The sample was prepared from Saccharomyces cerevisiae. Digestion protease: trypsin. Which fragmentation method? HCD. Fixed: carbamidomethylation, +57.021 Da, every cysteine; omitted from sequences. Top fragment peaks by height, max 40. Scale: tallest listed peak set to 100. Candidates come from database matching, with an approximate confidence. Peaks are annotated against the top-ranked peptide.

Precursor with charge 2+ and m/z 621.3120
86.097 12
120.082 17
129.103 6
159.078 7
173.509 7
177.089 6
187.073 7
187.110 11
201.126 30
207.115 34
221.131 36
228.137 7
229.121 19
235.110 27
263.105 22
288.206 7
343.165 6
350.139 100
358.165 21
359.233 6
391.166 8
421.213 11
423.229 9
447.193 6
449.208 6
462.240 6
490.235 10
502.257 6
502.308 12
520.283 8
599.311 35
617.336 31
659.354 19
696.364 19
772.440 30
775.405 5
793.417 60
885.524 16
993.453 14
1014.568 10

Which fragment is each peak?
177.09  y2
502.26  y5
599.31  y6
696.36  y7
793.42  y8
235.11  b2
350.14  b3
449.21  b4
159.08  y2-H2O
775.41  y8-H2O
207.12  a2
421.21  a4
187.07  internal DA
201.13  internal ID-CO
229.12  internal ID
263.11  internal FD
423.23  internal PPID
502.31  internal PPPPI
520.28  internal PPPID
617.34  internal PPPPID
86.10  Imm-L/I
120.08  Imm-F

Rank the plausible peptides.
SFDVPPPPIDAS
Conf.: 0.99

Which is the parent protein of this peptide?
Phosphoglycerate mutase 1 (GPM1, P00950), residues 116 to 127.